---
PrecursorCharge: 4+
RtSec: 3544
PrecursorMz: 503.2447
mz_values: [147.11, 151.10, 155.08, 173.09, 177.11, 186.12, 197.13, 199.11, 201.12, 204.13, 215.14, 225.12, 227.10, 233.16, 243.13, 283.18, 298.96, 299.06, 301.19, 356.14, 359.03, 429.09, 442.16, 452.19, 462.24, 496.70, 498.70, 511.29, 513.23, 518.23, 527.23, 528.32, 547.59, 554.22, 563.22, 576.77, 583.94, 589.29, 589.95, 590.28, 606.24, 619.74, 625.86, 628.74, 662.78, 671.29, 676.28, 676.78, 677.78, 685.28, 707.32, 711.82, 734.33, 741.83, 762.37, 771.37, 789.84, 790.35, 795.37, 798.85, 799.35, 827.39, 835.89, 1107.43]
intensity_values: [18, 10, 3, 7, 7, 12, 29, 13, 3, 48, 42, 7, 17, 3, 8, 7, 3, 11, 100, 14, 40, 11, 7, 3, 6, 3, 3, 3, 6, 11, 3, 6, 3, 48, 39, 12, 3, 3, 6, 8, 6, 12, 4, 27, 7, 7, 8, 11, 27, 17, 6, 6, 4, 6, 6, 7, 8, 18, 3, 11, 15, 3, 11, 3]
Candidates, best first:
* ELPEEFLNDMILNLPGK plus a calcium ion in place of two protons (+37.947 Da), site not determined (90%)
Observed mass: 2008.950 Da
Interpreted peaks:
147.11,y1
151.10,y3++
186.12,y2-H2O
204.13,y2
215.14,a2
225.12,b2-H2O
243.13,b2
283.18,y3-H2O
301.19,y3
356.14,internal-PEE
511.29,y5-NH3
528.32,y5
576.77,y10++
762.37,y13-H2O++
771.37,y13++
835.89,y14++
1107.43,b9-H2O

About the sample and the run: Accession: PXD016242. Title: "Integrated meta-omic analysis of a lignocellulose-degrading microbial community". The sample: organism: SEM1b microbial consortium (Ruminiclostridium thermocellum, Coprothermobacter proteolyticus, Methanothermobacter thermautotrophicus and others); material: cells from culture; medium: spruce cellulose medium; time: 18 h. The enzyme used for digestion was trypsin. Instrument: Q Exactive; fragmentation: HCD.